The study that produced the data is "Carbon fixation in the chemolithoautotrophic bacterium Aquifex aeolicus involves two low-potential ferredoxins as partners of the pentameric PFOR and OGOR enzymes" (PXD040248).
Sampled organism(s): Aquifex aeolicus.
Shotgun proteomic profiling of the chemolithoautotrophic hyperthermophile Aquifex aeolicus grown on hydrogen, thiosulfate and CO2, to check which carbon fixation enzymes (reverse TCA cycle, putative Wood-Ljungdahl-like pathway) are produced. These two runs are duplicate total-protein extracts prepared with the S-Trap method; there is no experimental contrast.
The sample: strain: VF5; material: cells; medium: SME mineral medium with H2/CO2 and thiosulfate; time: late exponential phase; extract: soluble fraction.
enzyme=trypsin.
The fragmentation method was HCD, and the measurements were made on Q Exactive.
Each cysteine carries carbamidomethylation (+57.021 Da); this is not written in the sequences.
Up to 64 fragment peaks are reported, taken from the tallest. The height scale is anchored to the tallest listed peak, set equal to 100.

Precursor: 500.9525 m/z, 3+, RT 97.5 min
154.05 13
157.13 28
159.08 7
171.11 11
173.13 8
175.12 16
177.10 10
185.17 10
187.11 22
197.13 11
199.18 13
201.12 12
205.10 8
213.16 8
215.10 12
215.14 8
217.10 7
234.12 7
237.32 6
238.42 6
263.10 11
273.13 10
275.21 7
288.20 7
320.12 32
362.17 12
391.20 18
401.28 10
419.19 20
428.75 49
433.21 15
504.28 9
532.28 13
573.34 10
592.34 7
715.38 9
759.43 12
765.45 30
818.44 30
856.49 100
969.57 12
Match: LGFDVIPQENLKK (high)
Modifications: none
Cleavages seen: 7 of 12
Protein: (R)-citramalate synthase (cimA, O66682)
Location: 257-269
Species: Aquifex aeolicus
Residues the ladder does not order: L1-G2, Q8-L11
Fragment annotation: 275.21 is y(2), 759.43 is y(6), 856.49 is y(7), 428.75 is y(7) 2+, 969.57 is y(8), 592.34 is y(10) 2+, 171.11 is b(2), 433.21 is b(4), 532.28 is b(5), 504.28 is a(5), 320.12 is int. GFD, 362.17 is int. FDV, 419.19 is int. GFDV